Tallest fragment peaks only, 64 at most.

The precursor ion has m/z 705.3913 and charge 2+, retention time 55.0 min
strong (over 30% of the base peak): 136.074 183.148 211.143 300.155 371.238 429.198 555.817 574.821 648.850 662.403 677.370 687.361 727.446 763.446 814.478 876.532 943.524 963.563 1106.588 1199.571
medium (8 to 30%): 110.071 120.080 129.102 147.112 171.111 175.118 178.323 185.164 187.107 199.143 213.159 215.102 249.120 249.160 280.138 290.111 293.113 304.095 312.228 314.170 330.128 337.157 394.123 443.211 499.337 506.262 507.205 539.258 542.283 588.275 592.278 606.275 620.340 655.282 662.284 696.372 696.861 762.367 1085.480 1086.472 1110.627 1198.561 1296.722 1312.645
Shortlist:
1. LGEFSITYKPVR | 0.99
Modified residues: none | Elemental formula: C66H104N16O18 | Calculated monoisotopic mass: 1408.7715 Da | Precursor error: -2.4 ppm | Intensity explained: 34% | Precursor neutral mass: 1408.768 Da
Interpreted peaks: imm(F) (120.080), imm(Y) (136.074), b2 (171.111), y1 (175.118), b3 (300.155), y3 (371.238), y4 (499.337), y9(2+) (555.817), y10(2+) (620.340), y11(2+) (648.850), y5 (662.403), y6 (763.446), y7 (876.532), y8 (963.563), y9 (1110.627)

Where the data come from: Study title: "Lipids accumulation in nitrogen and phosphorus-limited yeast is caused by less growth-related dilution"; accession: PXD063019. Organisms in this study: Yarrowia lipolytica and Rhodotorula toruloides. The sample: strain: IFO0880; material: cells; method: label-free data-dependent acquisition, Orbitrap Fusion Lumos. Proteolytic enzyme: trypsin. Fragmentation technique: HCD.